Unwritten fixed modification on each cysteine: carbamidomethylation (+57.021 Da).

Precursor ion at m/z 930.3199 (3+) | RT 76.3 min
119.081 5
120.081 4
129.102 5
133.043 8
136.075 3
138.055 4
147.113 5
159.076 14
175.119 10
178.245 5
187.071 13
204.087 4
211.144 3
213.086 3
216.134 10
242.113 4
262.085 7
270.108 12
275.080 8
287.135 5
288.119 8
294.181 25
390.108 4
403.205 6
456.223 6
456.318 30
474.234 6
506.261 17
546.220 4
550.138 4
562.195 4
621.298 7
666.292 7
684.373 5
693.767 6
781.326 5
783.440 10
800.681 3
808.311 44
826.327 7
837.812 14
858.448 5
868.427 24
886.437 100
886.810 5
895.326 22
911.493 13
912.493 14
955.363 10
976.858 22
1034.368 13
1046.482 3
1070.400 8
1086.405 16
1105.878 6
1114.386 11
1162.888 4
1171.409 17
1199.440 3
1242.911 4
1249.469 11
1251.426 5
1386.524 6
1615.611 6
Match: DATCNCDYN[Deamidated]CQHYMECCPDFK
Estimated probability: 0.95
Runners-up: none in contention
Modifications: deamidation on N9 | Formula: C111H157N31O42S6 | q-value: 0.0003 | Species: Homo sapiens | Precursor neutral mass: 2787.938 Da | Residues whose order the peaks leave open: D1-A2, C10-Q11, P18-D19
Assigned peaks:
147.113 → y1
294.181 → y2
506.261 → y4
666.292 → y5
826.327 → y6
955.363 → y7
1086.405 → y8
1249.469 → y9
1386.524 → y10
693.767 → y10^2
837.812 → y12^2
895.326 → y13^2
976.858 → y14^2
1034.368 → y15^2
1114.386 → y16^2
1171.409 → y17^2
1251.426 → y18^2
187.071 → b2
288.119 → b3
562.195 → b5
129.102 → y1-H2O
808.311 → y6-H2O
886.810 → y13-NH3^2
1105.878 → y16-NH3^2
1162.888 → y17-NH3^2
1242.911 → y18-NH3^2
270.108 → b3-H2O
159.076 → a2
213.086 → internal PD
262.085 → internal TC
275.080 → internal CN
390.108 → internal NCD
550.138 → internal CNCD
120.081 → immonium F
133.043 → immonium C(cam)
136.075 → immonium Y

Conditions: Sample source (organism): Homo sapiens. The sample: material: intervertebral disc; extract: 4M guanidine hydrochloride extract, tryptic peptides; fraction: high pH reversed-phase fraction 2. Digest: trypsin. Instrument: Orbitrap Fusion Lumos, HCD.